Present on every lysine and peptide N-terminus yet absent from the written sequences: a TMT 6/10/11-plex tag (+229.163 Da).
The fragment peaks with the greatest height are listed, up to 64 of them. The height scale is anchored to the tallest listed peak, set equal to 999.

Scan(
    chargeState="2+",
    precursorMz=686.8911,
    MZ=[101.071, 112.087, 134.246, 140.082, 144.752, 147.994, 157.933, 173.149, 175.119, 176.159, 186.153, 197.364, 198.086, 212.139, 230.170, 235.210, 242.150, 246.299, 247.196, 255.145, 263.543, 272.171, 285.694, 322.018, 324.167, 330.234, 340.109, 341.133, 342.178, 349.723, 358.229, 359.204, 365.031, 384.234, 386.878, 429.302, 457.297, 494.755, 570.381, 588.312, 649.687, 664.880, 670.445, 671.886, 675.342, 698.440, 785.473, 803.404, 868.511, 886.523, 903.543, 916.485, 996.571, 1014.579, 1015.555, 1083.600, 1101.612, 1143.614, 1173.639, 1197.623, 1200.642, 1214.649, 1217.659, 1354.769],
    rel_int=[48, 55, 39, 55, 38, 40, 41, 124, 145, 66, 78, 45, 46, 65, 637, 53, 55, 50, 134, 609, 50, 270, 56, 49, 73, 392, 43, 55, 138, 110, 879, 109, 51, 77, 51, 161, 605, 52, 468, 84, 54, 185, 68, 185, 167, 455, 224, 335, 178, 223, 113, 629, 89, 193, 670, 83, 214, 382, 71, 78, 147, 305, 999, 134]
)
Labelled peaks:
* 358.229 = b1
* 1015.555 = y9
* 230.170 = tag ion
* 916.485 = y8
* 255.145 = y2-NH3
* 457.297 = b2
* 570.381 = b3
* 698.440 = b4
* 330.234 = a1
* 803.404 = y7
* 272.171 = y2
* 785.473 = b5
* 886.523 = b6
* 1101.612 = b8
* 1014.579 = b7
* 868.511 = b6-H2O
* 675.342 = y6
* 429.302 = a2
* 175.119 = y1
* 342.178 = y3-NH3
* 359.204 = y3
* 996.571 = b7-H2O
* 588.312 = y5
* 1083.600 = b8-H2O
* 670.445 = a4
* 242.150 = LQ internal
* 112.087 = R-NH3 immonium
* 101.071 = Q immonium
Call: QVLQSTQSPR, very strong, 99%
PTMs: only the fixed ones; Calculated monoisotopic mass: 1371.7673 Da; Mass error: +0.2 ppm; Explained intensity: 66%; Bonds covered: 9 of 9; Precursor neutral mass: 1371.768 Da; Order taken from the database: none

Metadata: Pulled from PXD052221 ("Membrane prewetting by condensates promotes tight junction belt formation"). The origin of the sample is Canis lupus familiaris. The sample: strain: MDCK-II. Proteins were digested with trypsin. Acquisition instrument: Orbitrap Fusion Lumos.